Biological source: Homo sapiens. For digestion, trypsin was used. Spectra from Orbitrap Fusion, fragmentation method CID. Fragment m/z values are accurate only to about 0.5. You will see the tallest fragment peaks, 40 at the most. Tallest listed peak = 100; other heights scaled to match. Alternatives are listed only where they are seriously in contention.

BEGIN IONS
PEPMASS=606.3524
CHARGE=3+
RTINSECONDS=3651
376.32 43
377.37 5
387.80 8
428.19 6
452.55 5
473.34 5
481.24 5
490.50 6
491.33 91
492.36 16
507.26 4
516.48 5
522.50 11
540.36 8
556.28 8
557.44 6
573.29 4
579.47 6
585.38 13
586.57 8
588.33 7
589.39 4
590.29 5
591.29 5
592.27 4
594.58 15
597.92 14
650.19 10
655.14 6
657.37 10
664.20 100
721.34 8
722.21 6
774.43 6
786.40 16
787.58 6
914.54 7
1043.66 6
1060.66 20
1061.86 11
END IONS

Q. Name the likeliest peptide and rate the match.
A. [+229.1629]-LNVTEQEK[+42.0106]IDK[+229.1629] 99%

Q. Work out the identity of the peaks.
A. y1 at 376.32, y2 at 491.33, y4 at 774.43, y5²⁺ at 452.55, y6²⁺ at 516.48, b3 at 556.28, b4 at 657.37, b5 at 786.40, b6 at 914.54, b7 at 1043.66, b7²⁺ at 522.50, b9²⁺ at 664.20, b10²⁺ at 721.34, y2-H2O at 473.34, y1 M+1 at 377.37, y2 M+1 at 492.36, b5 M+1 at 787.58

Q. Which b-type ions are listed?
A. b3, b4, b5, b6, b7, b9 and b10.

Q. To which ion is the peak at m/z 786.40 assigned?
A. Identity of m/z 786.40: b5 - the first 5 residues (LNVTE), charge 1+.

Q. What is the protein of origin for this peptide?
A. Alpha-enolase (ENO1, P06733), residues 82 to 92.

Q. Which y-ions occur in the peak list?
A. y1, y2, y4, y5 and y6.